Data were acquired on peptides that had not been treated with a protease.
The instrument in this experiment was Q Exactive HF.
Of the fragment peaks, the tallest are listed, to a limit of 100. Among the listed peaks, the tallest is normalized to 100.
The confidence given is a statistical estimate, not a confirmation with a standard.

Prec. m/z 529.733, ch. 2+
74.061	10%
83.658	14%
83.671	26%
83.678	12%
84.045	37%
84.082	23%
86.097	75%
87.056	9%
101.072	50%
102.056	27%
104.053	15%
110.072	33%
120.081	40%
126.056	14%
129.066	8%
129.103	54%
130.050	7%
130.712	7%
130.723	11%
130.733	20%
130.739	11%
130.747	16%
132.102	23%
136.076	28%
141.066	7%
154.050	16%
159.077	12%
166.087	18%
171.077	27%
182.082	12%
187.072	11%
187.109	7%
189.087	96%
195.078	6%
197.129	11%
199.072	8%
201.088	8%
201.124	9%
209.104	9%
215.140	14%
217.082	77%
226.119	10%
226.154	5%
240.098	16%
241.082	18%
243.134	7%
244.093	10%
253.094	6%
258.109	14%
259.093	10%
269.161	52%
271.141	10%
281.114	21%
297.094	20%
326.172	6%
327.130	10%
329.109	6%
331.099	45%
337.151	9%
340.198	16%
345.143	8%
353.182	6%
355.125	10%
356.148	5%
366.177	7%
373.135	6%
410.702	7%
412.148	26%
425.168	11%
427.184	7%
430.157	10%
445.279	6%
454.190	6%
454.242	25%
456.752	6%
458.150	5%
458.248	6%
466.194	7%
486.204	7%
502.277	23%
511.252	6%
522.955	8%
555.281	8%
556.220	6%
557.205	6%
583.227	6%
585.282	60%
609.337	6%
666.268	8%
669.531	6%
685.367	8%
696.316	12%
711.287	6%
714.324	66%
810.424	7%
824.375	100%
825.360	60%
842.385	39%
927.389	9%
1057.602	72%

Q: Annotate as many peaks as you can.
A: y1 = 132.102 | y2 = 269.161 | y3 = 340.198 | y4 = 454.242 | y5 = 585.282 | y6 = 714.324 | y7 = 842.385 | b2 = 217.082 | b3 = 345.143 | y6-H2O = 696.316 | y7-H2O = 824.375 | y7-NH3 = 825.360 | b2-H2O = 199.072 | b3-H2O = 327.130 | a2 = 189.087 | AH internal = 209.104 | EQ-H2O internal = 240.098 | EQ internal = 258.109 | MNAH internal = 454.190 | imm. E-H2O = 84.045 | imm. L/I = 86.097 | imm. N = 87.056 | imm. Q = 101.072 | imm. E = 102.056 | imm. M = 104.053 | imm. H = 110.072

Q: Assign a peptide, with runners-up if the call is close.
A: SEQEMNAHL [near certain]

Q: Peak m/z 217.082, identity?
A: Ion b2 is the peak at m/z 217.082: the first 2 residues (SE), charge 1+.

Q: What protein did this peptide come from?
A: Plexin-D1 (PLXND1, Q9Y4D7), residues 1849 to 1857.

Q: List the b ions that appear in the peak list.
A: b2 and b3.

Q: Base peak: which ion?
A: mz=824.375; ion=y7-H2O; description=the last 7 residues (QEMNAHL), charge 1+ after loss of water